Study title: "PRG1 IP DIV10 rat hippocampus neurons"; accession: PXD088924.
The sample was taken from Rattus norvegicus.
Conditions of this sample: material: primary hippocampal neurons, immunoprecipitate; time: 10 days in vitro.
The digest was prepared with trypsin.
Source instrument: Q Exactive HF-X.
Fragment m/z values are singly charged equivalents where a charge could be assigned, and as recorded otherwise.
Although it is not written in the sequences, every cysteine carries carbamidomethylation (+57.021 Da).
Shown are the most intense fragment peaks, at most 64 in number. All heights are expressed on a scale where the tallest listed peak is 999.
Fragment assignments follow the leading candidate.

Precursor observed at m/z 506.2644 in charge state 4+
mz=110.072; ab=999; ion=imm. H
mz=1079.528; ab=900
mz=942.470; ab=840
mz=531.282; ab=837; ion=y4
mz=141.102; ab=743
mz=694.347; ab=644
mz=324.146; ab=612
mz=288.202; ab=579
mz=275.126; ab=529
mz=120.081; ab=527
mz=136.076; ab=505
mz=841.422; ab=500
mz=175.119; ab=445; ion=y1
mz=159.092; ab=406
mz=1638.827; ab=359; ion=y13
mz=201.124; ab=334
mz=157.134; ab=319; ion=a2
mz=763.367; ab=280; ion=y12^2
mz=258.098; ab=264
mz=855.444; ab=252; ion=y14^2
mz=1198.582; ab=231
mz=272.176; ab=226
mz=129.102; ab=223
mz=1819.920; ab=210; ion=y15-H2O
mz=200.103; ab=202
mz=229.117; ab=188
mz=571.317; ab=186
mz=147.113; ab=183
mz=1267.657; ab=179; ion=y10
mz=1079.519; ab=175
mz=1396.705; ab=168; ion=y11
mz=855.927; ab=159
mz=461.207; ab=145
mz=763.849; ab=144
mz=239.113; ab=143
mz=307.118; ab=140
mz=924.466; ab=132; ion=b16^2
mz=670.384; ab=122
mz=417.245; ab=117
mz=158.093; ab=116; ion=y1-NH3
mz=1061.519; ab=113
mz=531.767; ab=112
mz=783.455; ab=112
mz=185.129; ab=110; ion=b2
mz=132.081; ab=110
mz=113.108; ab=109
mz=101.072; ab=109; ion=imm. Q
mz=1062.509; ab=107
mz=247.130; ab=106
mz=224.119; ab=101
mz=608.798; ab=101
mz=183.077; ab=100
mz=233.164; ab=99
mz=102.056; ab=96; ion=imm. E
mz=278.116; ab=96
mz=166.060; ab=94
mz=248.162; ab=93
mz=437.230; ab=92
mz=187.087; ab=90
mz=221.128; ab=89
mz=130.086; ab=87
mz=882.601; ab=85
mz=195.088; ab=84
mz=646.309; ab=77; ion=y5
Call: IAQALEELRSQHDEQVR
Est. probability: 99%
Calculated monoisotopic mass: 2021.0290 Da | Precursor mass error: -0.3 ppm | Explained intensity: 28% | Bonds covered: 9 of 16 | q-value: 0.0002